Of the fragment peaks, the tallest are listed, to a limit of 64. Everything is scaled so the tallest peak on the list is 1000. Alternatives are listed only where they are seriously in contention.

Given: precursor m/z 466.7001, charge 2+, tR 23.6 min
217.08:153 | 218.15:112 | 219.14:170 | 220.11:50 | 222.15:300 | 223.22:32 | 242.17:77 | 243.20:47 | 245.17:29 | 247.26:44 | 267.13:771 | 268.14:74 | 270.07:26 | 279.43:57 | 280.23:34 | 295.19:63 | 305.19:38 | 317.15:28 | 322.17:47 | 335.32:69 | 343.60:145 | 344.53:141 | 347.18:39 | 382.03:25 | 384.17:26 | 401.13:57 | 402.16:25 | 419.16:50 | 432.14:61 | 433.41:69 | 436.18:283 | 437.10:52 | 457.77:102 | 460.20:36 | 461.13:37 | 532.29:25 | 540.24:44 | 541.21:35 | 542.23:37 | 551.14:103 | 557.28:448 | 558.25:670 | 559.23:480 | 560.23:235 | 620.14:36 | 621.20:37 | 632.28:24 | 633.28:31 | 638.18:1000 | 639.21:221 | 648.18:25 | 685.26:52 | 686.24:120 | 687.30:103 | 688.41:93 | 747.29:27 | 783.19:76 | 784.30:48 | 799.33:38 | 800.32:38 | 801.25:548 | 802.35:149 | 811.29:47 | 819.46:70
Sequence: MYSDNFR
Chance of being right: 99%
Formula: C40H57N11O13S
Monoisotopic mass: 931.3858 Da
Error: -0.2 ppm
Explained intensity: 43%
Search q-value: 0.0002
From protein: Galactokinase (galK, P39574)
Residues: 65-71
Taxon: Bacillus subtilis
Residues the ladder does not order: F6-R7
Peak annotations:
- y2 +FR, 322.17
- y3 +N, 436.18
- y4 +D, 551.14
- y5 +S, 638.18
- y6 +Y, 801.25
- b3 +MYS, 382.03
- y3-NH3, 419.16
- y5-H2O, 620.14
- y5-NH3, 621.20
- y6-H2O, 783.19
- a2, 267.13
- p-H2O(2+), 457.77
- y3 13C, 437.10
- y5 13C, 639.21
- y6 13C, 802.35

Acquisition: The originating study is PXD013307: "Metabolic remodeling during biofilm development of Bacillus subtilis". Source organism: Bacillus subtilis subsp. subtilis NCIB 3610 = ATCC 6051 = DSM 10. Sample details: strain: NCIB 3610; material: pellicle biofilm cells; time: 28 h. enzyme=trypsin. MS/MS fragmentation: HCD. MS2 resolution: low (0.5 m/z tolerance).